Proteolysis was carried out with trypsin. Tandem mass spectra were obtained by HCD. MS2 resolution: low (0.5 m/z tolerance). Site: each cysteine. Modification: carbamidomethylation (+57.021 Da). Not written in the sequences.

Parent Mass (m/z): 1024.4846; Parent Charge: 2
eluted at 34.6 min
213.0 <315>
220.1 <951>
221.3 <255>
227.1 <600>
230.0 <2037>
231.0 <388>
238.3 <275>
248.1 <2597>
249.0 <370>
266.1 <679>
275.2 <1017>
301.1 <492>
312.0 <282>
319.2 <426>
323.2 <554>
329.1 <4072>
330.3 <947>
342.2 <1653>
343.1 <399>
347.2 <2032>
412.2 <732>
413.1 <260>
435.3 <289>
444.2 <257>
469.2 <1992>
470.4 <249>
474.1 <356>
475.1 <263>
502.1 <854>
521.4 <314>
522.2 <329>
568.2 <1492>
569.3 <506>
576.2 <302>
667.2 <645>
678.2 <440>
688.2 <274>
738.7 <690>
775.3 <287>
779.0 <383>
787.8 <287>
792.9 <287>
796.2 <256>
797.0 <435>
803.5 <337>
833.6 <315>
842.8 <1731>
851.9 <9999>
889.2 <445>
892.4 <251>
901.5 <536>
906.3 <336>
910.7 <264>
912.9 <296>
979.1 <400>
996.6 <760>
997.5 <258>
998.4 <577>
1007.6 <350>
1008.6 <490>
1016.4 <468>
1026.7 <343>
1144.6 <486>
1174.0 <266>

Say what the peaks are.
y2 +KK at 275.2, y3 +H at 412.2, y4 +G at 469.2, y5 +V at 568.2, y6 +V at 667.2, y9 +SIE at 996.6, y15++ at 851.9, b2 +CS at 248.1, b3 +V at 347.2, b4 +P at 444.2, b6 +ED at 688.2, b2-H2O at 230.0, b3-H2O at 329.1, a2 at 220.1, a3 at 319.2, y3 13C at 413.1, y4 13C at 470.4, y5 13C at 569.3, y9 13C at 997.5

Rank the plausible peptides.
{"CSVPEDCGFSIEVVGHKK": "99%"}

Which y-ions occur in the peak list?
y2, y3, y4, y5, y6, y9 and y15.